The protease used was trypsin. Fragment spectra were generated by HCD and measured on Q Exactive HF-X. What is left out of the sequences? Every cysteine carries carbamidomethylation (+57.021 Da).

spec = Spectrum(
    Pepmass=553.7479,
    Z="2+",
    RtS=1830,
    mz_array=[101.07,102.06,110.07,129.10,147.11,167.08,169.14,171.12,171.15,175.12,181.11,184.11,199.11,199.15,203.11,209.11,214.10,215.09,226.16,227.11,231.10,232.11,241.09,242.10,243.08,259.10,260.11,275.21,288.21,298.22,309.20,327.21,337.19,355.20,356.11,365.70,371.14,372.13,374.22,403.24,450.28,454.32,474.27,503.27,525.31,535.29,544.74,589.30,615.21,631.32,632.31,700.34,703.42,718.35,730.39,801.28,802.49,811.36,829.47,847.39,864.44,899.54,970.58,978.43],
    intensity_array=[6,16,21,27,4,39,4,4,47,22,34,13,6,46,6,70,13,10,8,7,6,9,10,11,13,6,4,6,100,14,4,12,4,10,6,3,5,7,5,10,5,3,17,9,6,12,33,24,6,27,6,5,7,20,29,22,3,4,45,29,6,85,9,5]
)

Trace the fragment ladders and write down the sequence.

Precursor m/z = 553.7479, charge = 2+, neutral mass = 1105.481 Da.

With water plus a proton (19.018) as the starting point, the y ladder from the C-terminus reads:
y1 175.12: +156.10 = R
y2 288.21: +113.09 = L/I
y3 403.24: +115.03 = D
y4 474.27: +71.03 = A
y5 589.30: +115.03 = D
y6 718.35: +129.05 = E
y7 847.39: +129.04 = E
y8 978.43: +131.04 = M
From the end of the y ladder to the whole peptide (MH+): 128.06 = Q

The peptide assignment is QMEEDADIR, for which the calculated mass is 1105.471 Da. Note that the steps do not separate L from I.

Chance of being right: 0.99
Peak assignments: 101.07 is a1 | 102.06 is imm E | 175.12 is y1 | 232.11 is a2 | 242.10 is b2-H2O | 243.08 is b2-NH3 | 260.11 is b2 | 288.21 is y2 | 371.14 is b3-H2O | 372.13 is b3-NH3 | 403.24 is y3 | 474.27 is y4 | 544.74 is precursor-H2O^2+ | 589.30 is y5 | 615.21 is b5-H2O | 700.34 is y6-H2O | 718.35 is y6 | 801.28 is b7-H2O | 847.39 is y7 | 978.43 is y8
Likely also present: HAPVALATTAR, charge 2, m/z 554.33; its peaks: 209.11 is b2 | 703.42 is y7 | 802.49 is y8 | 899.54 is y9 | 970.58 is y10